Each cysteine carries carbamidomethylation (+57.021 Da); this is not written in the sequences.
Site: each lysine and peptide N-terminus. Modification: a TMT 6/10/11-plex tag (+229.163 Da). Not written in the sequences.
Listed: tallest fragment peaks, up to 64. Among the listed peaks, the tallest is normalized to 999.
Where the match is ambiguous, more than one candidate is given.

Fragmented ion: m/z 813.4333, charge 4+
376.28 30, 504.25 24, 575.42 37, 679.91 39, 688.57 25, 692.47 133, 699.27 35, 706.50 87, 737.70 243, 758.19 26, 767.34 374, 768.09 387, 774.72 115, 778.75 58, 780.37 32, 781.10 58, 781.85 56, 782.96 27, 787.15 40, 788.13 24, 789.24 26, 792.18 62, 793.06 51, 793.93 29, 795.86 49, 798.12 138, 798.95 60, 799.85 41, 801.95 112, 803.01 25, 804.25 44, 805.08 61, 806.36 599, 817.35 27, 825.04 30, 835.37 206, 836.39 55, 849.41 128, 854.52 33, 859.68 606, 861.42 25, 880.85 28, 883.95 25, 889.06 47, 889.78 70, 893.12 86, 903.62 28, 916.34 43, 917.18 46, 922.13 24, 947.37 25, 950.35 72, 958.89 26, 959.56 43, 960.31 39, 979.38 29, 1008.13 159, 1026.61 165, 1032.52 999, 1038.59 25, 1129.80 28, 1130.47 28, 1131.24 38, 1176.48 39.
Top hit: SGLGFFYKDEDKPEDEMAQK
Match confidence: high
Close rivals: n/a
Mods: only the fixed ones
Formula: C135[13C]16H232N28[15N]4O44S
Precursor error: +0.1 ppm
Backbone bonds with an ion: 10 of 19
Taxon: Mus musculus
Measured neutral mass: 3249.704 Da
Peak labels:
m/z 376.28: y1
m/z 504.25: y2
m/z 575.42: y3
m/z 706.50: y4
m/z 835.37: y5
m/z 950.35: y6
m/z 1176.48: y8
m/z 767.34: y9^2
m/z 825.04: y10^2
m/z 737.70: b9^2
m/z 801.95: b10^2
m/z 859.68: b11^2
m/z 692.47: b12^3
m/z 806.36: b15^3
m/z 849.41: b16^3
m/z 893.12: b17^3
m/z 817.35: y5-18
m/z 836.39: y5 13C

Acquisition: Source species: Mus musculus. The protease here was trypsin. Ions fragmented via CID. Low-resolution MS/MS; allow 0.5 m/z on fragment masses.